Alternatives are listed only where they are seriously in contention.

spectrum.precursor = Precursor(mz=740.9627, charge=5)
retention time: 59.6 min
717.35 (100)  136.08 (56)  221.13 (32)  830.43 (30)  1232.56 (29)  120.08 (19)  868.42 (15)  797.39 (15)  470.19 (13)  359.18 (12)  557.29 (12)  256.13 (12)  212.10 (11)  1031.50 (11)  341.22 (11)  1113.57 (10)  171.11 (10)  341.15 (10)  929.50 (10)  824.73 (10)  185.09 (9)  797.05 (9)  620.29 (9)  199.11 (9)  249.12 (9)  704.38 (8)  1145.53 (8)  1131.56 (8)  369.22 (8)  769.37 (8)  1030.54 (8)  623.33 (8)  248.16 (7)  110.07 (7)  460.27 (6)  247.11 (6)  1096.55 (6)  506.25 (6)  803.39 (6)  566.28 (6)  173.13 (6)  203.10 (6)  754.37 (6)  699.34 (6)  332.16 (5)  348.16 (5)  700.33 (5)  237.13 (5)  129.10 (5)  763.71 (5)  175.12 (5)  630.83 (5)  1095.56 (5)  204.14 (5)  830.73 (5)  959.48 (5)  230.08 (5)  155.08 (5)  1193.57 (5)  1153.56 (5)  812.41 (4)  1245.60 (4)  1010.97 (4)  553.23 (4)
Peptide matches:
- TPGIWLLHC[+57.0215]HVTDHIHAGMETTYTVLPNEETK: 90%
Error: -1.2 ppm; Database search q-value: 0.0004; Species: Zalophus californianus
Peaks accounted for: 110.07 is immonium H | 129.10 is y1-H2O | 136.08 is immonium Y | 155.08 is int(PG) | 171.11 is a2 | 185.09 is int(TT-H2O) | 199.11 is b2 | 203.10 is int(TT) | 212.10 is int(PN) | 248.16 is y2 | 256.13 is b3 | 341.15 is int(PNE) | 341.22 is a4 | 359.18 is y6++ | 369.22 is b4 | 470.19 is int(PNEE) | 506.25 is y4 | 620.29 is y5 | 699.34 is y6-H2O | 700.33 is y6-NH3 | 717.35 is y6 | 769.37 is b20+++ | 812.41 is y7-H2O | 830.43 is y7 | 929.50 is y8 | 1030.54 is y9 | 1153.56 is b20++ | 1245.60 is b22-H2O++

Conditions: The biological material was derived from Zalophus californianus. Re-analysis of undepleted plasma from California sea lions with or without chronic domoic acid toxicosis, to find candidate protein markers of the disease. 31 plasma samples (14 with toxicosis, 17 without) were analysed in randomized order by label-free shotgun proteomics, with a pooled sample as technical replicate. The sample: material: plasma, undepleted. The enzyme used for digestion was trypsin. MS/MS acquired on Orbitrap Fusion Lumos.